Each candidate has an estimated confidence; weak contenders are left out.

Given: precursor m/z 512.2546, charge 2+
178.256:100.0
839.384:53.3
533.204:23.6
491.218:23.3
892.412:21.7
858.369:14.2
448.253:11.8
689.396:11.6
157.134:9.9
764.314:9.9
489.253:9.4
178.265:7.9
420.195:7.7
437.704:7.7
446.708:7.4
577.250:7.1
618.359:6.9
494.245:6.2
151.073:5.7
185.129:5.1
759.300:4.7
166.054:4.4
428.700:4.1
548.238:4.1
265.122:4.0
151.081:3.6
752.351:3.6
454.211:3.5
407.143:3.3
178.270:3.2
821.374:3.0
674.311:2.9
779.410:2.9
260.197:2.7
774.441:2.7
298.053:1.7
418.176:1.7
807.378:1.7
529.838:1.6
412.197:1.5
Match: AISEM[Oxidation]TDKL (99%)
Elemental formula: C42H74N10O17S
Theoretical neutral mass: 1022.4954 Da
Error: -0.7 ppm
Bonds covered: 5 of 8
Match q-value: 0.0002
Taxon: Homo sapiens
Observed mass: 1022.495 Da
Residues the ladder does not order: A1-I2, E4-M5, T6-D7
Fragment annotation: 157.134 -> a2 | 185.129 -> b2 | 260.197 -> y2 | 420.195 -> y7 2+ | 437.704 -> b8-H2O 2+ | 446.708 -> b8 2+ | 548.238 -> b5 | 752.351 -> y6 | 764.314 -> b7 | 821.374 -> y7-H2O | 839.384 -> y7 | 892.412 -> b8

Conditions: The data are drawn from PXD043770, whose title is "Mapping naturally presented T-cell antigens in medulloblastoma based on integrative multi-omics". Organism: Homo sapiens. Sample details: material: brain tumor tissue; clinical group: medulloblastoma; extract: HLA class I immunoprecipitation (W6/32). Protease digestion: not performed. Spectra were acquired by CID fragmentation; the instrument was Orbitrap Fusion Lumos.